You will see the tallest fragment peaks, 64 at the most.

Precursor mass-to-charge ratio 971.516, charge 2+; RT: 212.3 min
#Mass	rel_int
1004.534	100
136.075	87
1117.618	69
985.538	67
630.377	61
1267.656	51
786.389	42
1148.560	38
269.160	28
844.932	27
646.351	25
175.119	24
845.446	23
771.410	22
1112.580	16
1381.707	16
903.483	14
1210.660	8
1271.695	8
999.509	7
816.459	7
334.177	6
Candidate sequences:
* LGYYTNLITSGIGLTEAR, 90%
Mods: none
Formula: C87H140N22O28
Calculated mass: 1941.0207 Da
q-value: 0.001
Taxon: Pseudomonas putida
Neutral mass: 1941.017 Da
Order taken from the database: L1-Y3, Y4-L7, G11-I12, G13-A17
Assignments: 136.08 [imm. Y], 175.12 [y1], 334.18 [b3], 646.35 [y6], 816.46 [y8], 903.48 [y9], 1004.53 [y10], 1117.62 [y11]

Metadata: Organism: Pseudomonas putida KT2440. Sample details: strain: PaW85 (KT2440 isogenic); material: whole cells; genotype: wild type; medium: M9 glucose + casamino acids; time: mid-log phase. The proteins were cleaved with trypsin. The instrument in this experiment was LTQ Orbitrap XL.